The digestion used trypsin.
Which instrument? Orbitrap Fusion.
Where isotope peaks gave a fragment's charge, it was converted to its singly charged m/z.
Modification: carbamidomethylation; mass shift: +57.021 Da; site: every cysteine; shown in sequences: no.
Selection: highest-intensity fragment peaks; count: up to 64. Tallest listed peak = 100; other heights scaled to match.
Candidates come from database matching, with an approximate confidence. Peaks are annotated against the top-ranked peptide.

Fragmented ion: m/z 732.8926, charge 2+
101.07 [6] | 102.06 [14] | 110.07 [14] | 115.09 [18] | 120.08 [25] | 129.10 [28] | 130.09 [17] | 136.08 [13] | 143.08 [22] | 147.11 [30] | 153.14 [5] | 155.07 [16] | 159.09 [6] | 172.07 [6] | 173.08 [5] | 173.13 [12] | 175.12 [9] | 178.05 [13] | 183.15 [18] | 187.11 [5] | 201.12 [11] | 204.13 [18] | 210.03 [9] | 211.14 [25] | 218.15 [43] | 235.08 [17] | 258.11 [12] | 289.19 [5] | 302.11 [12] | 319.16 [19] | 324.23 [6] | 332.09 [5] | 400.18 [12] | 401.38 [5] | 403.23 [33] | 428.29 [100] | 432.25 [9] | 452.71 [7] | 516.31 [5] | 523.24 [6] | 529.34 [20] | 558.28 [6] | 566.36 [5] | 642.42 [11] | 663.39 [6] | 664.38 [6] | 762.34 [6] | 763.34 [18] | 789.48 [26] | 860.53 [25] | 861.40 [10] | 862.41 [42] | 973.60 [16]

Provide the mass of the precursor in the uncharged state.
1463.771 Da, which is the difference m/z − 1.00728 multiplied by 2.

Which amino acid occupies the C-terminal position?
Lysine, i.e. K.

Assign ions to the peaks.
147.11 y1 +K
218.15 y2 +A
428.29 y4 +PI
529.34 y5 +T
642.42 y6 +L
860.53 y8 +AF
143.08 b2 +AA
258.11 b3 +D
129.10 y1-H2O
130.09 y1-NH3
201.12 y2-NH3
115.09 a2
183.15 int(PI-CO)
211.14 int(PI)
235.08 int(SM[Oxidation])
120.08 imm. F

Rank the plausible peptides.
#1 AADSM[Oxidation]LAFLTPIAK, almost certain, 99%

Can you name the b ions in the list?
b2 and b3.

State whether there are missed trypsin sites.
There are none.

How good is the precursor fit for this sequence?
Since the calculated m/z is 732.8920, the error works out to +0.8 ppm.